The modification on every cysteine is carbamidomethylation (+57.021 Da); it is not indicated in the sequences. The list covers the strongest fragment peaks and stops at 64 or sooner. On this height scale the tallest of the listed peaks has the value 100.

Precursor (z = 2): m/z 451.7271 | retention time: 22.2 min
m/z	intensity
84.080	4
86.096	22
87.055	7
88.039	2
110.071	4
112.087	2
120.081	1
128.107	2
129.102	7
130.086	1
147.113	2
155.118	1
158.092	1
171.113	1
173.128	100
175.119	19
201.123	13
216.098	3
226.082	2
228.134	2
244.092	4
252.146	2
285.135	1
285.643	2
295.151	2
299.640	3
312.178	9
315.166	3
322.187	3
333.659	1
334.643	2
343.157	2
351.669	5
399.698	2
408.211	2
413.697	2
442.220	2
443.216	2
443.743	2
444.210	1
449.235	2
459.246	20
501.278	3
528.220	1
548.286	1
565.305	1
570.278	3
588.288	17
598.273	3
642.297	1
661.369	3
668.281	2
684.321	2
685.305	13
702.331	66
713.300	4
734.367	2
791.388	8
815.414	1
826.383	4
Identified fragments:
175.119  y1
312.178  y2
459.246  y3
588.288  y4
702.331  y5
351.669  y5++
815.414  y6
408.211  y6++
201.123  b2
315.166  b3
444.210  b4
158.092  y1-NH3
295.151  y2-NH3
442.220  y3-NH3
570.278  y4-H2O
285.643  y4-H2O++
684.321  y5-H2O
685.305  y5-NH3
343.157  y5-NH3++
399.698  y6-NH3++
173.128  a2
443.216  precursor-NH3++
216.098  internal NE-CO
226.082  internal NE-H2O
228.134  internal LN
244.092  internal NE
285.135  internal FH
528.220  internal NEFH
86.096  imm(L/I)
87.055  imm(N)
110.071  imm(H)
112.087  imm(R-NH3)
120.081  imm(F)
Top candidate: SLNEFHR
Confidence: firm
Modified residues: none
Elemental formula: C39H59N13O12
Monoisotopic mass: 901.4406 Da
Explained intensity: 83%
Bonds covered: 6 of 6
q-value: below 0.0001
Taxon: Prevotella intermedia
Neutral mass: 901.440 Da

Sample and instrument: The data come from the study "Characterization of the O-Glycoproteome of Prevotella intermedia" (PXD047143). Sample species: Prevotella intermedia ATCC 25611 = DSM 20706. The sample: strain: ATCC 25611. Enzymatic digestion was performed using trypsin. Instrument = Orbitrap Fusion Lumos.